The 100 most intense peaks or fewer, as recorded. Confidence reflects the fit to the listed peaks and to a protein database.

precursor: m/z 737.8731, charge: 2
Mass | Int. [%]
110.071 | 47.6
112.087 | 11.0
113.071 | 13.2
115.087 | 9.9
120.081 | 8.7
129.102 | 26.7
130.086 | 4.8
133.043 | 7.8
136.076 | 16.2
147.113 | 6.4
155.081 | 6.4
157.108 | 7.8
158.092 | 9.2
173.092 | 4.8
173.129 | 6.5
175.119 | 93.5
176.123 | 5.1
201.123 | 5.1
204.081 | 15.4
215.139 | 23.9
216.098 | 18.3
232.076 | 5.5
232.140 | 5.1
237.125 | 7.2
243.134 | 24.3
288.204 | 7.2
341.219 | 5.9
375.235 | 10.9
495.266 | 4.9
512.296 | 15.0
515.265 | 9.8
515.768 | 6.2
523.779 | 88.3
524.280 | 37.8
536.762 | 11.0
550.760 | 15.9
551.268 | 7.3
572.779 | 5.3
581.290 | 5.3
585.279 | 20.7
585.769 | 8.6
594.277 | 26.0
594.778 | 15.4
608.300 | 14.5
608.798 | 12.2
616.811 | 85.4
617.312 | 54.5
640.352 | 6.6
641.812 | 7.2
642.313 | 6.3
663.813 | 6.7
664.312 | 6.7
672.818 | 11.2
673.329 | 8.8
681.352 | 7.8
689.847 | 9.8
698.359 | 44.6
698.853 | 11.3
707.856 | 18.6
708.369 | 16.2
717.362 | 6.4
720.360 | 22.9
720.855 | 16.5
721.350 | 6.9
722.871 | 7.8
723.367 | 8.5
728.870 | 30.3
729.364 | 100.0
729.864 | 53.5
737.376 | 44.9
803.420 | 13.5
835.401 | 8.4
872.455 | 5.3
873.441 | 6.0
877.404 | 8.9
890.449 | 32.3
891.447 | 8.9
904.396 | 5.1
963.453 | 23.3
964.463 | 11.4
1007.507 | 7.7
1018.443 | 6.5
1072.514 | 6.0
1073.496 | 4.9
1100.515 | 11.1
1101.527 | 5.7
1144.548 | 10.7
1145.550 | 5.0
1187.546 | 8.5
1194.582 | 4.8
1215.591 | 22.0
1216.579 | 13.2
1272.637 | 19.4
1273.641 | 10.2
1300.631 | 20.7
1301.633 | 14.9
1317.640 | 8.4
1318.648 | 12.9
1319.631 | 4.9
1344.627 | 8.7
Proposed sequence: IEADRSYQHSLR, 99%
PTMs: none; Calculated mass: 1473.7324 Da; Precursor error: -0.5 ppm; Share of listed intensity explained: 69%; Source protein: Laminin subunit gamma-2 (LAMC2, Q13753); Observed mass: 1473.732 Da; Peptide ends: one end was not made by the enzyme; Stretches of unproven order: I1-E2
Marked peaks: parent-NH3++ 729.364 | y1 175.119 | y8++ 523.779 | y10++ 616.811 | y10++ isotope 617.312 | parent-NH3++ isotope 729.864 | H immonium 110.071 | y8++ isotope 524.280 | y7 890.449 | parent-H2O++ 728.870 | b10++ 594.277 | b2 243.134 | a2 215.139 | b8 963.453 | y10-NH3 1215.591 | b11 1300.631 | a11 1272.637 | Y immonium 136.076 | b9++ 550.760 | b10++ isotope 594.778 | y4 512.296 | b11 isotope 1301.633 | y10-NH3++ 608.300 | y6 803.420 | y10-NH3++ isotope 608.798 | b8 isotope 964.463 | y11-NH3++ 672.818 | b9 1100.515 | R-NH3 immonium 112.087 | y3 375.235 | y9-NH3 1144.548 | a11 isotope 1273.641 | y8-NH3++ 515.265 | y1-NH3 158.092 | y7 isotope 891.447 | y11-NH3 1344.627 | b10-NH3++ 585.769 | b10 1187.546 | b7 835.401 | y1-H2O 157.108 | b11-H2O++ 641.812 | y2 288.204 | y5 640.352 | int. SL-CO 173.129 | b11-H2O++ isotope 642.313 | y8-NH3++ isotope 515.768 | a9 1072.514 | b9 isotope 1101.527 | y9-NH3++ 572.779 | y9++ 581.290 | int. SL 201.123 | y1 isotope 176.123 | y9-NH3 isotope 1145.550 | y4-NH3 495.266

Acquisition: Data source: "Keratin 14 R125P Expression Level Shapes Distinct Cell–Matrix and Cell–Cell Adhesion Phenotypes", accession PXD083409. The origin of the sample is Homo sapiens. Conditions of this sample: material: integrin adhesion complexes from keratinocytes; time: 72 h culture; extract: DTBP-crosslinked integrin adhesion complex isolation, in-gel trypsin digestion. Protein digestion was performed with trypsin. Spectra from Q Exactive HF.